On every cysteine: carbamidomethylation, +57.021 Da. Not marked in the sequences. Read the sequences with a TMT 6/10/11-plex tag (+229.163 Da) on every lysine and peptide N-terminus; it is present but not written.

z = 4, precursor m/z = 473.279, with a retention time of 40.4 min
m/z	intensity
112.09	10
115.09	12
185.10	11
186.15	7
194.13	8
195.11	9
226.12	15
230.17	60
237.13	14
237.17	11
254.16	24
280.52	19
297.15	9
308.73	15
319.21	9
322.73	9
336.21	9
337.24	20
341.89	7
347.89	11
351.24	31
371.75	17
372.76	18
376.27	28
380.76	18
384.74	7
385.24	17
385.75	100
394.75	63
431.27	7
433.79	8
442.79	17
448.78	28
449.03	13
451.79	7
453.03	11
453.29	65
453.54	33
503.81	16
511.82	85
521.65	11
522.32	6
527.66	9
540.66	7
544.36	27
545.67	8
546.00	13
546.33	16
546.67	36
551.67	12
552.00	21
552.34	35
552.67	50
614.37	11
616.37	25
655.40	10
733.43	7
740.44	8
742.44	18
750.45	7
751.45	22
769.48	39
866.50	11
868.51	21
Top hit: GKGS(ph)PRPQAPK
Estimated probability: 99%
Modifications: phosphorylation on S4; Formula: C72[13C]12H144N20[15N]3O23P; Explained intensity: 36%; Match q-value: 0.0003; Protein match: Nucleolar and coiled-body phosphoprotein 1 (NOLC1, Q14978); Location: 535-545; Species: Homo sapiens; Observed mass: 1889.087 Da; Residues the ladder does not order: G1-K2, P5-R6, P7-Q8
Peak assignments: Imm-R-NH3 = 112.09, intact tag = 230.17, y2(2+) = 237.17, int. PQA = 297.15, b2(2+) = 322.73, b3(2+) = 351.24, y1 = 376.27, y5(2+) = 385.24, b4-H3PO4(2+) = 385.75, p-H3PO4(4+) = 448.78, p-H3PO4(4+) 13C = 449.03, y7(2+) = 511.82, y3 = 544.36, y4-NH3 = 655.40, y5 = 769.48

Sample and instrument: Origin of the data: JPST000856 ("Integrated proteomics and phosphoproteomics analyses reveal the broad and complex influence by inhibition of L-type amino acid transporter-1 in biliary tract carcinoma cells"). Sample from Homo sapiens. Recorded for this sample: strain: HuCCT1; material: biliary tract cancer cells; extract: IMAC phosphopeptide enrichment. Proteins were cut into peptides with trypsin. The instrument in this experiment was Q Exactive.